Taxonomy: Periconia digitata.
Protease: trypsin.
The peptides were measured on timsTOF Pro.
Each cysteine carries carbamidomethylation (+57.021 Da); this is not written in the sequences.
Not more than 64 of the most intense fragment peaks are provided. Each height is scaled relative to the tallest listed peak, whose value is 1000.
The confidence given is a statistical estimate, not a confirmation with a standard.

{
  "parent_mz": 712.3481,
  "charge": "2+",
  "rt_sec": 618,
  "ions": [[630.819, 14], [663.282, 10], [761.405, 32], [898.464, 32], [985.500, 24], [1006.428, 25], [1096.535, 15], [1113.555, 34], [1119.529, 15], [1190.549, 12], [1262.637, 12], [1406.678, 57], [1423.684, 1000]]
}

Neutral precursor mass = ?
It comes to 1422.682 Da, via (m/z − 1.00728) × 2.

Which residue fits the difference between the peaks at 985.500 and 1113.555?
Measured gap 128.055 versus residue mass 128.059: a match to glutamine (Q).

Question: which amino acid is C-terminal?
Lysine [K].

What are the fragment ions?
761.405 y9 | 898.464 y10 | 985.500 y11 | 1113.555 y12 | 630.819 y13^2 | 663.282 b5 | 1006.428 b10 | 1119.529 b11 | 1190.549 b12 | 1096.535 y12-NH3 | 1423.684 p

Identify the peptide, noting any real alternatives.
YFQSHGGSAALASK (confidence 99%)